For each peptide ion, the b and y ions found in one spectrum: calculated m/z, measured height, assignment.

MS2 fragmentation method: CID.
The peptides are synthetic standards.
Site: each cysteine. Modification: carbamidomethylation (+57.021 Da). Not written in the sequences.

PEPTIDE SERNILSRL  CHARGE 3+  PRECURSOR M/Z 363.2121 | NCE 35
132.102, 1 <y1>; 187.095, 1 <b3++>; 188.121, 1 <y3++>; 217.082, 3 <b2>
244.117, 1 <b4++>; 244.663, 12 <y4++>; 288.203, 4 <y2>; 300.659, 34 <b5++>
357.201, 45 <b6++>; 358.227, 1 <y6++>; 373.183, 1 <b3>; 375.235, 100 <y3>
400.717, 1 <b7++>; 436.277, 10 <y7++>; 478.767, 2 <b8++>; 487.226, 9 <b4>
488.319, 59 <y4>; 500.799, 2 <y8++>; 600.310, 19 <b5>; 601.403, 6 <y5>
713.394, 1 <b6>

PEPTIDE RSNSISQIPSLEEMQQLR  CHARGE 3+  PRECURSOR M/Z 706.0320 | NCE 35
223.111, 6 <b4++>; 244.140, 2 <b2>; 279.653, 3 <b5++>; 288.203, 16 <y2>
323.169, 1 <b6++>; 338.184, 1 <y5++>; 358.183, 2 <b3>; 387.199, 4 <b7++>
402.705, 3 <y6++>; 416.262, 20 <y3>; 443.741, 33 <b8++>; 445.215, 6 <b4>
467.227, 4 <y7++>; 492.267, 3 <b9++>; 523.769, 2 <y8++>; 535.783, 10 <b10++>
544.320, 30 <y4>; 558.299, 11 <b5>; 567.285, 3 <y9++>; 592.325, 11 <b11++>
615.811, 100 <y10++>; 645.331, 5 <b6>; 656.846, 15 <b12++>; 672.353, 15 <y11++>
675.361, 21 <y5>; 721.368, 16 <b13++>; 773.390, 37 <b7>; 786.888, 37 <b14++>
804.403, 25 <y6>; 836.440, 4 <y14++>; 850.917, 28 <b15++>; 879.956, 2 <y15++>
886.474, 69 <b8>; 914.947, 39 <b16++>; 933.446, 58 <y7>; 971.489, 73 <b17++>
980.494, 1 <y17++>; 983.527, 1 <b9>; 1046.530, 3 <y8>; 1070.559, 4 <b10>
1133.562, 4 <y9>; 1183.643, 4 <b11>; 1230.615, 43 <y10>; 1312.686, 2 <b12>
1441.728, 1 <b13>; 1572.769, 1 <b14>

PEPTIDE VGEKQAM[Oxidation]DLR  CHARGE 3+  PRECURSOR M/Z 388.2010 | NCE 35
157.097, 6 <b2>; 175.119, 2 <y1>; 202.119, 1 <y3++>; 271.650, 1 <b5++>
275.636, 1 <y4++>; 286.140, 1 <b3>; 288.203, 7 <y2>; 307.169, 1 <b6++>
311.155, 2 <y5++>; 375.184, 3 <y6++>; 380.687, 2 <b7++>; 403.230, 6 <y3>
414.235, 1 <b4>; 438.200, 5 <b8++>; 439.232, 13 <y7++>; 494.742, 10 <b9++>
503.753, 30 <y8++>; 532.264, 100 <y9++>; 542.293, 1 <b5>; 550.265, 2 <y4>
613.330, 1 <b6>; 621.302, 1 <y5>; 749.361, 1 <y6>; 760.366, 1 <b7>
875.393, 1 <b8>; 877.456, 1 <y7>

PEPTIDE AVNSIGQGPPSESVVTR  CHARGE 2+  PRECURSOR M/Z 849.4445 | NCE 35
276.167, 4 <y2>; 285.156, 1 <b3>; 372.188, 3 <b4>; 375.235, 7 <y3>
474.303, 2 <y4>; 485.272, 7 <b5>; 486.261, 1 <y9++>; 542.293, 3 <b6>
561.336, 11 <y5>; 607.312, 2 <y12++>; 663.854, 4 <y13++>; 670.352, 12 <b7>
690.378, 3 <y6>; 707.370, 5 <y14++>; 727.373, 27 <b8>; 764.392, 18 <y15++>
777.410, 2 <y7>; 813.926, 1 <y16++>; 824.426, 1 <b9>; 874.463, 5 <y8>
921.479, 1 <b10>; 971.516, 100 <y9>; 1008.511, 1 <b11>; 1028.537, 81 <y10>
1137.553, 5 <b12>; 1156.596, 13 <y11>; 1213.617, 79 <y12>; 1224.585, 1 <b13>
1323.654, 5 <b14>; 1326.701, 4 <y13>; 1413.733, 3 <y14>; 1422.722, 6 <b15>
1523.770, 3 <b16>; 1527.776, 1 <y15>

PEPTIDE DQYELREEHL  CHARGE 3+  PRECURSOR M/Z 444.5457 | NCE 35
132.102, 1 <y1>; 135.084, 1 <y2++>; 244.093, 10 <b2>; 264.127, 1 <y4++>
269.161, 1 <y2>; 342.177, 2 <y5++>; 398.719, 17 <y6++>; 403.196, 1 <b6++>
407.156, 4 <b3>; 463.241, 10 <y7++>; 467.717, 1 <b7++>; 527.246, 1 <y4>
532.238, 1 <b8++>; 536.199, 2 <b4>; 544.772, 100 <y8++>; 600.768, 7 <b9++>
608.801, 1 <y9++>; 649.283, 1 <b5>; 683.347, 1 <y5>; 796.431, 1 <y6>
805.384, 1 <b6>; 934.427, 1 <b7>; 1063.469, 1 <b8>

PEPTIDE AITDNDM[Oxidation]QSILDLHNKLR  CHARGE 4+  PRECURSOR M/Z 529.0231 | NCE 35
175.119, 1 <y1>; 185.128, 40 <b2>; 223.138, 1 <y5+++>; 265.674, 2 <y4++>
286.176, 7 <b3>; 288.203, 2 <y2>; 299.175, 1 <y7+++>; 334.204, 2 <y5++>
336.870, 3 <y8+++>; 374.565, 6 <y9+++>; 390.746, 11 <y6++>; 401.203, 4 <b4>
403.575, 13 <y10+++>; 416.298, 2 <y3>; 446.261, 15 <y11+++>; 448.259, 20 <y7++>
495.273, 15 <y12+++>; 504.801, 100 <y8++>; 515.246, 10 <b5>; 533.615, 1 <y13+++>
561.343, 64 <y9++>; 571.630, 15 <y14+++>; 604.859, 69 <y10++>; 609.297, 1 <b16+++>
609.972, 38 <y15+++>; 630.273, 7 <b6>; 667.400, 3 <y5>; 668.888, 49 <y11++>
681.349, 5 <y17+++>; 742.406, 5 <y12++>; 777.308, 4 <b7>; 780.484, 1 <y6>
792.372, 2 <b14++>; 799.920, 4 <y13++>; 849.394, 1 <b15++>; 856.941, 17 <y14++>
895.511, 1 <y7>; 905.367, 2 <b8>; 913.441, 1 <b16++>; 992.399, 5 <b9>
1008.595, 1 <y8>; 1021.520, 1 <y17++>; 1105.483, 1 <b10>

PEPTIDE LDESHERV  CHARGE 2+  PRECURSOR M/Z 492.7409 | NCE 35
229.118, 14 <b2>; 270.648, 6 <y4++>; 274.187, 12 <y2>; 314.164, 6 <y5++>
356.151, 2 <b6++>; 358.161, 9 <b3>; 378.685, 47 <y6++>; 403.230, 18 <y3>
434.201, 56 <b7++>; 436.199, 100 <y7++>; 445.193, 5 <b4>; 540.289, 20 <y4>
582.252, 7 <b5>; 627.321, 38 <y5>; 711.294, 5 <b6>; 756.363, 10 <y6>
867.396, 3 <b7>; 871.390, 12 <y7>

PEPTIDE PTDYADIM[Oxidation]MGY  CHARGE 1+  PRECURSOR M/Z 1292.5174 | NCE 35
370.143, 2 <y3>; 477.198, 10 <b4>; 517.179, 14 <y4>; 548.235, 35 <b5>
630.263, 6 <y5>; 663.262, 100 <b6>; 745.290, 5 <y6>; 776.346, 75 <b7>
816.327, 10 <y7>; 923.382, 62 <b8>; 979.390, 18 <y8>; 1054.422, 70 <b9>
1094.417, 12 <y9>; 1111.443, 75 <b10>; 1195.465, 2 <y10>